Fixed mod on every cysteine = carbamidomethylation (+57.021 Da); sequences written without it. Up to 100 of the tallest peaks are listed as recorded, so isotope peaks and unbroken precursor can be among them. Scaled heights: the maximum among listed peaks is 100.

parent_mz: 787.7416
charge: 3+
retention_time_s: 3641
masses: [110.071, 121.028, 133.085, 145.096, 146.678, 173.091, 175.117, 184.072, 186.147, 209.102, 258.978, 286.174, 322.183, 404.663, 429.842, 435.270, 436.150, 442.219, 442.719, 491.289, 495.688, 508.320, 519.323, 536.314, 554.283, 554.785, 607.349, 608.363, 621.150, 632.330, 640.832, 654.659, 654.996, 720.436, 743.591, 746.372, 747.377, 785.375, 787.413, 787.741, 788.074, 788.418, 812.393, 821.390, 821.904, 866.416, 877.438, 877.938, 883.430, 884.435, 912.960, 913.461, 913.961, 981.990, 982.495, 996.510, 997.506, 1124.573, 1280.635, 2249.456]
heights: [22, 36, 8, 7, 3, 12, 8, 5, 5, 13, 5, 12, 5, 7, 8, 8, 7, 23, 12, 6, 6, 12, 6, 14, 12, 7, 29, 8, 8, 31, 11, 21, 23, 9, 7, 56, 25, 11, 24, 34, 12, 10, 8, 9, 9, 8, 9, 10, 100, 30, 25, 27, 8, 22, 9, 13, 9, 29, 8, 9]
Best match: TALLHALASSDGVQIHNTENIR picked at isotope +1 (90%)
Mods: none | Calculated monoisotopic mass: 2359.2244 Da | Backbone bonds with an ion: 13 of 21
Annotation:
m/z 175.117: y1
m/z 632.330: y5
m/z 746.372: y6
m/z 883.430: y7
m/z 442.219: y7^2
m/z 996.510: y8
m/z 1124.573: y9
m/z 640.832: y11^2
m/z 785.375: y14^2
m/z 877.438: y16^2
m/z 912.960: y17^2
m/z 173.091: b2
m/z 286.174: b3
m/z 536.314: b5
m/z 607.349: b6
m/z 720.436: b7
m/z 554.283: y9-NH3^2
m/z 812.393: y15-NH3^2
m/z 145.096: a2
m/z 508.320: a5
m/z 787.413: p^3
m/z 209.102: HA internal
m/z 322.183: LHA internal
m/z 435.270: ALLH internal
m/z 110.071: imm H
m/z 442.719: y7^2 13C
m/z 554.785: y9-NH3^2 13C
m/z 747.377: y6 13C
m/z 787.741: p^3 13C
m/z 788.074: p^3 13C2
m/z 877.938: y16^2 13C
m/z 884.435: y7 13C
m/z 913.461: y17^2 13C
m/z 913.961: y17^2 13C2
m/z 997.506: y8 13C

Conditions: This one is from Homo sapiens. Protease for the digest: trypsin. The fragmentation method was HCD.